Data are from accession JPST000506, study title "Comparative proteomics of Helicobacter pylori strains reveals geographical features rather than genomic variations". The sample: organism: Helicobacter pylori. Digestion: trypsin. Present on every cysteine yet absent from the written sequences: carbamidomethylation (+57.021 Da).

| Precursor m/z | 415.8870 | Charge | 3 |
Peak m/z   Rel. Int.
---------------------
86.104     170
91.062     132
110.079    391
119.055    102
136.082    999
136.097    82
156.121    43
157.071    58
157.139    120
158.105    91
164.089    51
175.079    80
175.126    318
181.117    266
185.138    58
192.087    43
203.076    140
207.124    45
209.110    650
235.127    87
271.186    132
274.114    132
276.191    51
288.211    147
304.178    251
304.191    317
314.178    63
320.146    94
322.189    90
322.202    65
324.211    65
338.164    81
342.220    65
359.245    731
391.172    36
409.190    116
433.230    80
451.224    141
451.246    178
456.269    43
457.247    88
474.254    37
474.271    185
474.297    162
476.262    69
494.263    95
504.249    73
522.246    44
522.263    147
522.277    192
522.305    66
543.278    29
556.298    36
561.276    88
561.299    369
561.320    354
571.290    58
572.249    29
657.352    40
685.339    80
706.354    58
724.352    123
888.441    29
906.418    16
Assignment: HALEAYSDALR
Conf.: 99%
Other possibilities: none
Calculated mass: 1244.6149 Da; Organism: Helicobacter pylori; Neutral mass: 1244.639 Da
What each peak is: b3-H2O 304.178, b3 322.189, y3-NH3 342.220, y3 359.245, b4 451.224, y4-NH3 457.247, y4 474.271, b5-H2O 504.249, b5 522.263, y5 561.299, b6 685.339, y6-H2O 706.354, y6 724.352, y8-H2O 906.418